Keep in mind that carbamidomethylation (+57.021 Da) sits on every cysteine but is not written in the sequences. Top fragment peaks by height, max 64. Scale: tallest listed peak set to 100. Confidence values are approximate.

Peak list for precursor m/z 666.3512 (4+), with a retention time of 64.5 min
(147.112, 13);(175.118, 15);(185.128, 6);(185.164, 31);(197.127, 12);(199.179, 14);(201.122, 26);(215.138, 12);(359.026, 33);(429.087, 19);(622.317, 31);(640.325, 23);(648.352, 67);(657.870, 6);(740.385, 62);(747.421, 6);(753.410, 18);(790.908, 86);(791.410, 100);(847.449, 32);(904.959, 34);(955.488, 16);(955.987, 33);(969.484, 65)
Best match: VPTPTGSLTDLTFQAEKEVSVESVK (fairly confident, 90%)
PTMs: none
Formula: C117H192N28O42
Monoisotopic mass: 2661.3749 Da
Error: +0.3 ppm
Explained intensity: 84%
Bonds covered: 10 of 24
Precursor neutral mass: 2661.376 Da
Fragment matches: y1 = 147.11, b2 = 197.13, int. SL = 201.12, int. LT = 215.14, b7-18 = 622.32, b7 = 640.33, y6 = 648.35, y13(2+) = 740.39, y7 = 747.42, b8 = 753.41, y14(2+) = 790.91, y14(2+) 13C = 791.41, y15(2+) = 847.45, y16(2+) = 904.96, y17(2+) = 955.49, y17(2+) 13C = 955.99, b10 = 969.48

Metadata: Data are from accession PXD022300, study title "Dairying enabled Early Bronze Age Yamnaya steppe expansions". Enzyme: trypsin. MS instrument: Q Exactive HF.